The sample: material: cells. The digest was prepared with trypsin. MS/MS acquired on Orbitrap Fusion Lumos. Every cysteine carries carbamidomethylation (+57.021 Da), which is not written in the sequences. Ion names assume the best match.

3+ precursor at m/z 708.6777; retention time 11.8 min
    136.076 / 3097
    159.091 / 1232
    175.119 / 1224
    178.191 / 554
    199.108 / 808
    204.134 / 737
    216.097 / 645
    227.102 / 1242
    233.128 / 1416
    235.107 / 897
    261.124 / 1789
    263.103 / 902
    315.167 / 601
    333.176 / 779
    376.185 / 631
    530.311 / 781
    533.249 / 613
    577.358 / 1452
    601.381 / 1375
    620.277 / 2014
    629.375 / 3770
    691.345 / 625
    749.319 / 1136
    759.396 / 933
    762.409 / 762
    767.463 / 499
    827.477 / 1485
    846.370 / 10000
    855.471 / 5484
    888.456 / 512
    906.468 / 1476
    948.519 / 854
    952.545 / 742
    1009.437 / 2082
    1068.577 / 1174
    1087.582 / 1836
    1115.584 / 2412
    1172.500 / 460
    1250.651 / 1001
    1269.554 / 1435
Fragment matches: 175.119 [y1 +R], 533.249 [y4 +GWD], 620.277 [y5 +S], 749.319 [y6 +E], 846.370 [y7 +P], 1009.437 [y8 +Y], 1172.500 [y9 +Y], 1269.554 [y10 +P], 530.311 [b4], 629.375 [b5 +V], 855.471 [b7 +PE], 1115.584 [b9 +PY], 601.381 [a5], 827.477 [a7], 199.108 [internal PE-CO], 227.102 [internal PE], 233.128 [internal PY-CO], 261.124 [internal PY], 136.076 [immonium Y], 159.091 [immonium W]
First choice: RLPYVPEPYYPESGWDR [0.99]
Elemental formula: C100H138N24O28
Monoisotopic mass: 2123.0112 Da
Precursor mass error: +0.0 ppm
Precursor neutral mass: 2123.011 Da